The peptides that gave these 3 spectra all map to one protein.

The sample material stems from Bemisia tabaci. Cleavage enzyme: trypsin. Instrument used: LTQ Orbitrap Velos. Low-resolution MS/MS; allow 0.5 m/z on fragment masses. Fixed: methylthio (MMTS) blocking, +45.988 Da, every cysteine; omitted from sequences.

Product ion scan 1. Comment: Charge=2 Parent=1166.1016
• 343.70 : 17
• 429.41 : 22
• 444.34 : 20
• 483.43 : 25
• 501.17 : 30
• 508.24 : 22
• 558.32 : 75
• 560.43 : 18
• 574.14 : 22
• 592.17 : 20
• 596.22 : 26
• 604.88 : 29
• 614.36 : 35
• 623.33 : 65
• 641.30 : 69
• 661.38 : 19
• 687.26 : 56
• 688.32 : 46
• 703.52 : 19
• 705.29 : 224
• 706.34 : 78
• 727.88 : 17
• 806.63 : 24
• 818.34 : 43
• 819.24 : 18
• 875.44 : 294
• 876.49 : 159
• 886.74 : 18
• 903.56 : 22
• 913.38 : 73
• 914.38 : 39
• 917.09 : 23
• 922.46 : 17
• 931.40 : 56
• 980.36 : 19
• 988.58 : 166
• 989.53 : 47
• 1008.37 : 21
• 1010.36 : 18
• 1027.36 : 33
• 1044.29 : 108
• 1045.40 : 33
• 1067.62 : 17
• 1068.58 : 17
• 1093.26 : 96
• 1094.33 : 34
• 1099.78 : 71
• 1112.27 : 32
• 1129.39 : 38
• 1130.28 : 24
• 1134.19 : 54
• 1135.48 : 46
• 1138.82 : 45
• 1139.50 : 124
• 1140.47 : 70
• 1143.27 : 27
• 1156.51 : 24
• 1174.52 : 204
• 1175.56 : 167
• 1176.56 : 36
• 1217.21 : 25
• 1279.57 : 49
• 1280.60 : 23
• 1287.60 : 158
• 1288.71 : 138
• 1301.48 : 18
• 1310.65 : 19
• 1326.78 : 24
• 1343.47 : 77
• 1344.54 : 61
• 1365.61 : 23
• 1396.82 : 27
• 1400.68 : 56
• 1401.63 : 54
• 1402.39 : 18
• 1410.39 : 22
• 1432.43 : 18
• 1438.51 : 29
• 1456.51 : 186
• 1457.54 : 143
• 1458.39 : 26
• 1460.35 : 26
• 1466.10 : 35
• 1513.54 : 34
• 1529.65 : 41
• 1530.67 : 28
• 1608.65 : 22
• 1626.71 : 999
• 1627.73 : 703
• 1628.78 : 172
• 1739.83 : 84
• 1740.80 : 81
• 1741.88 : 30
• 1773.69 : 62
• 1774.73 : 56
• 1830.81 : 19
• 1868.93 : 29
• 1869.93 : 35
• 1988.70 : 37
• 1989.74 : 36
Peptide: M[Oxidation]GEEELPELIWIGLFGGTVPK
Confidence in the match: 0.99
Other candidates: none
Assignments:
ion	m/z
y_5	501.17
y_6	558.32
b_5-H2O	574.14
y_7	705.29
y_7 13C	706.34
y_8	818.34
y_8 13C	819.24
y_9	875.44
y_9 13C	876.49
y_10	988.58
y_10 13C	989.53
b_9	1044.29
b_9 13C	1045.40
a_10	1129.39
b_10-H2O	1139.50
b_10-H2O 13C	1140.47
y_11-H2O	1156.51
y_11	1174.52
y_11 13C	1175.56
y_12	1287.60
y_12 13C	1288.71
b_11	1343.47
b_11 13C	1344.54
y_13	1400.68
y_13 13C	1401.63
b_12-H2O	1438.51
b_12	1456.51
b_12 13C	1457.54
b_13	1513.54
y_14	1529.65
y_14 13C	1530.67
b_14-H2O	1608.65
y_15 or b_14	1626.71
y_16	1739.83
y_16 13C	1740.80
b_15	1773.69
b_15 13C	1774.73
b_16	1830.81
y_17	1868.93
y_17 13C	1869.93
b_18	1988.70
b_18 13C	1989.74

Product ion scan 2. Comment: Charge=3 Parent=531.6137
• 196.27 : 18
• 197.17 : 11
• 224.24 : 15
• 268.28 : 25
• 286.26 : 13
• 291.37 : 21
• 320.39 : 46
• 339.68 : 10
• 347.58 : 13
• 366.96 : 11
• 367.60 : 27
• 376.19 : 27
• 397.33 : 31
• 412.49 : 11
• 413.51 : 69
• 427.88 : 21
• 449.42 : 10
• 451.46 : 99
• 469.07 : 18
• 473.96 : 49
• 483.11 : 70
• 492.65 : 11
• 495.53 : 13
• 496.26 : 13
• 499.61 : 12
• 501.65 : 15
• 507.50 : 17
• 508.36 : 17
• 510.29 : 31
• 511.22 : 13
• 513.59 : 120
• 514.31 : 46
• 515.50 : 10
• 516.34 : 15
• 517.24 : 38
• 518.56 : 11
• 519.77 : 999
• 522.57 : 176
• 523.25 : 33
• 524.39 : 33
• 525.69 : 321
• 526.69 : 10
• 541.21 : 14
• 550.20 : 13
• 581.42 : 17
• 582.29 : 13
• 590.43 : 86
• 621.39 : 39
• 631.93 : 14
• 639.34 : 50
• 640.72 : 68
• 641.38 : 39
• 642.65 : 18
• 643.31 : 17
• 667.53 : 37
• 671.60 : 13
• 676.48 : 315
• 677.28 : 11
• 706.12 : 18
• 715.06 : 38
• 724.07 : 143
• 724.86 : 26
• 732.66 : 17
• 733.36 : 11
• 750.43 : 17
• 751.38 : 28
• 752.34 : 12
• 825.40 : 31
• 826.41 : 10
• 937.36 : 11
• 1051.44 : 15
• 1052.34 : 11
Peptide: QLATKPEGEGYKGSK
Confidence in the match: 0.99
Other candidates: none
Assignments:
ion	m/z
b_4-NH3	397.33
y_13³⁺	451.46
a_5	514.31
y_10-H2O²⁺	517.24
b_5-H2O	524.39
parent-H2O³⁺	525.69
y_11²⁺	590.43
y_12²⁺	640.72
y_13²⁺	676.48
b_14²⁺ or y_14-H2O²⁺	724.07

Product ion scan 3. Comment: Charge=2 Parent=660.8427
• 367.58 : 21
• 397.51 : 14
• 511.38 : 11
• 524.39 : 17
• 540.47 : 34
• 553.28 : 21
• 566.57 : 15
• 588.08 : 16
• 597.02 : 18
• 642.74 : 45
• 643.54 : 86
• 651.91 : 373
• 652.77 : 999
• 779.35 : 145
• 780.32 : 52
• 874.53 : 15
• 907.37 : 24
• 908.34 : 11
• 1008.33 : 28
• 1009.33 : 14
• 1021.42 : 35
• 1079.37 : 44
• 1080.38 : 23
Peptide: QLATKPEGEGYK
Confidence in the match: 0.99
Other candidates: none
Assignments:
ion	m/z
y_10²⁺	540.47
y_5	553.28
parent-H2O²⁺	651.91
parent-NH3²⁺	652.77
y_7	779.35
y_7 13C	780.32
y_8	907.37
y_8 13C	908.34
y_9	1008.33
y_9 13C	1009.33
y_10	1079.37
y_10 13C	1080.38

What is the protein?
Peptidyl-prolyl cis-trans isomerase (A0A1L4AAU8).

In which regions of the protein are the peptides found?
MGEEELPELIWIGLFGGTVPK (47-67), QLATKPEGEGYK (74-85), QLATKPEGEGYKGSK (74-88).

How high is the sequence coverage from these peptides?
Coverage by residue: 36 of 216 (17%).